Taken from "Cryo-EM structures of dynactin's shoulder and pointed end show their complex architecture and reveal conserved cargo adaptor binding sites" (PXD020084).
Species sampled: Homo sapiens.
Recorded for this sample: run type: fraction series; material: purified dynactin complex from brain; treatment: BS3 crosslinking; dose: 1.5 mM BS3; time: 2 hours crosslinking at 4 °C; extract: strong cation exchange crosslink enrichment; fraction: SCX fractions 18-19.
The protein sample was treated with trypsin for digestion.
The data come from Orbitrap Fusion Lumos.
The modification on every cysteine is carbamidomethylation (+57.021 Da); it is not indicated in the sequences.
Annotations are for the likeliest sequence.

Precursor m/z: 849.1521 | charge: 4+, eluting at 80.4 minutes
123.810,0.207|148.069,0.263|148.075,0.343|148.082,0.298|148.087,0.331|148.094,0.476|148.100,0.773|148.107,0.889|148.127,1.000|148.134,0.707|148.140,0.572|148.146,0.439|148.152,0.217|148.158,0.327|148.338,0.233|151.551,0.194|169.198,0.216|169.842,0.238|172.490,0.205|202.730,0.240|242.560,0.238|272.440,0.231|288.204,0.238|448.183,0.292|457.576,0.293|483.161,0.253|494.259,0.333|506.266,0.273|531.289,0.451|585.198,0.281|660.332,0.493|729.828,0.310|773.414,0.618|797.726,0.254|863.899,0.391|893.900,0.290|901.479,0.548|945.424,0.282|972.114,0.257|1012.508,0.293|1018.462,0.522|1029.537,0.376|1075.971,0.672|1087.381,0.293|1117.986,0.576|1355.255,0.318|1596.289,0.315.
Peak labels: 288.204 is y2+ +LR, 531.289 is y4+ +NE, 660.332 is y5+ +E, 773.414 is y6+ +L, 901.479 is y7+ +Q, 1029.537 is y8+ +Q, 1018.462 is b17++, 1075.971 is b18++ +D, 1012.508 is y8-NH3+, 506.266 is y8-H2O++, 863.899 is b15-H2O++, 945.424 is b16-H2O++, 1117.986 is b19-NH3++
Plausible peptides:
* (-17.03)-QLSDIEERHNHDLSSYQDTIQQLENELR: very likely
Modified residues: cyclisation to pyroglutamate on the N-terminus
Theoretical neutral mass: 3392.5869 Da
Precursor mass error: -2.2 ppm
Species: Homo sapiens
Observed mass: 3392.579 Da
Residues whose order the peaks leave open: Q1-Q17, T19-I20, N25-E26, L27-R28